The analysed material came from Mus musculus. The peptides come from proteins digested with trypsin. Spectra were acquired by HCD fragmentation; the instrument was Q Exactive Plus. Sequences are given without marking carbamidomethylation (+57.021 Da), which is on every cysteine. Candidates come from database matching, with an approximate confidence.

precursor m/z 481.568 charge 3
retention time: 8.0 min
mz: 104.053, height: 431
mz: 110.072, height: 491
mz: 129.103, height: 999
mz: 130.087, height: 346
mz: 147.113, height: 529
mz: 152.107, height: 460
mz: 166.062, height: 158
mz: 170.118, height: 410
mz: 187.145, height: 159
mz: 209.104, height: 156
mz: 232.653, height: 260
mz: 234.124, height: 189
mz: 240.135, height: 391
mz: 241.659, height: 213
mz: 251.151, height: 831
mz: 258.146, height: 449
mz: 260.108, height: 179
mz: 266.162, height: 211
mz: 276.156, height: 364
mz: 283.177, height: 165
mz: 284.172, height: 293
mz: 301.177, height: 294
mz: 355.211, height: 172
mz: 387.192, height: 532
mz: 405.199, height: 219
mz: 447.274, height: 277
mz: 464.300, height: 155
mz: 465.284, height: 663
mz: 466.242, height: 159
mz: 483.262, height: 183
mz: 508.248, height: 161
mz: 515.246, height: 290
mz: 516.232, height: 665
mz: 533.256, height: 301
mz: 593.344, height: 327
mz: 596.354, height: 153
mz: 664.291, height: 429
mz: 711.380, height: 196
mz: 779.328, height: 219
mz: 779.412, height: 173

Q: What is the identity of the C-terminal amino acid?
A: Lysine [K].

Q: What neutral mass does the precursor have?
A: Subtract 1.00728 from the m/z and multiply the result by 3: 1441.682 Da.

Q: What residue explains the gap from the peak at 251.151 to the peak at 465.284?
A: It works out to 214.133, which fits lysine (K) with hydroxyisobutyrylation (residue mass 214.132).

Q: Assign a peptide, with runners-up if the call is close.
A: LHK(+86.04)QADMQEEK - very likely

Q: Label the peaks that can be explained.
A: 104.053 [imm(M)], 110.072 [imm(H)], 129.103 [y1-H2O], 130.087 [y1-NH3], 147.113 [y1], 251.151 [b2], 258.146 [y2-H2O], 260.108 [int MQ], 276.156 [y2], 387.192 [y3-H2O], 405.199 [y3], 447.274 [b3-H2O], 465.284 [b3], 515.246 [y4-H2O], 516.232 [y4-NH3], 533.256 [y4], 593.344 [b4], 664.291 [y5], 779.328 [y6], 779.412 [b6]

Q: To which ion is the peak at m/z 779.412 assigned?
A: The signal at m/z 779.412 corresponds to b6, namely the first 6 residues (LHKQAD), charge 1+.